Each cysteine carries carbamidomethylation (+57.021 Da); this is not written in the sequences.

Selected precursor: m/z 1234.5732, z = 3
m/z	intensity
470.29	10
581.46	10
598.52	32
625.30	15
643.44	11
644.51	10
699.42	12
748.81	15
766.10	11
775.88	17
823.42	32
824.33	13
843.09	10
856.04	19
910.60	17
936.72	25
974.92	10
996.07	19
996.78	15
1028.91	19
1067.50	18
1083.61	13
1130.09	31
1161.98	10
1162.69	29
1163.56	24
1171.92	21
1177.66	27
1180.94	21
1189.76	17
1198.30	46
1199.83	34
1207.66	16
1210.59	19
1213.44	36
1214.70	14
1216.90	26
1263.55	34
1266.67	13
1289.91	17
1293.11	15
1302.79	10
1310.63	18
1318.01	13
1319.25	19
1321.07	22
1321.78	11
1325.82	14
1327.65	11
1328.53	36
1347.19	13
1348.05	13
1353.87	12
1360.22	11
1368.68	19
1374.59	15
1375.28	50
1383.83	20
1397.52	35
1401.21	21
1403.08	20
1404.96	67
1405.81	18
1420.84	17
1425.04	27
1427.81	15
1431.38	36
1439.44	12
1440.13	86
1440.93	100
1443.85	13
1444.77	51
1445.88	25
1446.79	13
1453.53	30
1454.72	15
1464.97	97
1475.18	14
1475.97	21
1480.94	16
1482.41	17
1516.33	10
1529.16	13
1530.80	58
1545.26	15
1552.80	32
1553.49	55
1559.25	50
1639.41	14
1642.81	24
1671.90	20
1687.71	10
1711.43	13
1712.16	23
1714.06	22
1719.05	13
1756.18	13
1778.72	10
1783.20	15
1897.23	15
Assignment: TGDSGPAGP(ox)PGPP(ox)GPP(ox)GP(ox)PGPPSGGYDFSFLPQPPQEK
Confidence in the match: very low
Runners-up: TGDSGPAGP(ox)PGPPGP(ox)P(ox)GPP(ox)GPPSGGYDFSFLPQPPQEK [very low]; TGDSGPAGPP(ox)GPPGP(ox)P(ox)GP(ox)PGPPSGGYDFSFLPQPPQEK [very low]
The site of the modification is ambiguous.
Observed mass: 3700.698 Da
Peak annotations (best match): 598.52: y5; 823.42: y7; 936.72: y8; 1083.61: y9; 1214.70: y23^2; 1263.55: y24^2; 1642.81: y33^2; 643.44: b8; 910.60: b11; 1177.66: b14; 1444.77: b17; 1266.67: b28^2; 1383.83: b30^2; 1440.13: b31^2; 1552.80: b33^2; 1714.06: b36^2; 1778.72: b37^2; 581.46: y5-NH3; 625.30: b8-H2O; 1431.38: b31-H2O^2; 824.33: y7+i; 1445.88: b17+i

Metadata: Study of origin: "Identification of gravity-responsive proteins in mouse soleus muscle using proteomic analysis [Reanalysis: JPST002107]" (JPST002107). Organism of origin: Mus musculus. Conditions of this sample: strain: C57BL/6J; material: soleus muscle; treatment: hypergravity. Enzyme: trypsin. MS used: LTQ Orbitrap Elite. Fragment masses are of low resolution, good to about 0.5 m/z.